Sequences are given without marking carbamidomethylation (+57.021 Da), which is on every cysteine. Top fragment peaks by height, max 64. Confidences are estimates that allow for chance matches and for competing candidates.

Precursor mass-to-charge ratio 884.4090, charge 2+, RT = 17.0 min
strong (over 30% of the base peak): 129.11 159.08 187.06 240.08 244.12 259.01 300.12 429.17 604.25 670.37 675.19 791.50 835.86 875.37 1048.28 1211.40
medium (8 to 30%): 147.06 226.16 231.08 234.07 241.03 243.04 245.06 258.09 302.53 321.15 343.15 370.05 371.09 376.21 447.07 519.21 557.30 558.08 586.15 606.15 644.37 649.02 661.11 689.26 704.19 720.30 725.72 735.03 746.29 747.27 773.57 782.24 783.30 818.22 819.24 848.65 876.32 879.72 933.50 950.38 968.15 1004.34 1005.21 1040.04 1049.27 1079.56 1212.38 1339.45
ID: SVLEKYDDEMEGQPK
Posterior probability: 99%
Matched intensity: 57% | Backbone bonds with an ion: 9 of 14 | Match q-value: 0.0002 | Precursor neutral mass: 1766.803 Da
Interpreted peaks: 147.06 -> y1, 244.12 -> y2, 558.08 -> y5, 689.26 -> y6, 818.22 -> y7, 1048.28 -> y9, 1211.40 -> y10, 606.15 -> y10²⁺, 735.03 -> y12²⁺, 791.50 -> y13²⁺, 187.06 -> b2, 300.12 -> b3, 557.30 -> b5, 720.30 -> b6, 950.38 -> b8, 1079.56 -> b9, 129.11 -> y1-H2O, 226.16 -> y2-H2O, 159.08 -> a2, 429.17 -> y4 or b4, 670.37 -> y11²⁺ or b11²⁺, 1339.45 -> y11 or b11, 875.37 -> precursor-H2O²⁺, 819.24 -> y7 13C, 1049.27 -> y9 13C, 1212.38 -> y10 13C

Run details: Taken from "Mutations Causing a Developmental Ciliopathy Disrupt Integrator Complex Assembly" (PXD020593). The study covers Drosophila melanogaster and Homo sapiens. The enzyme used for digestion was trypsin. Instrument for these spectra: Orbitrap Fusion. Low-resolution MS/MS; allow 0.5 m/z on fragment masses.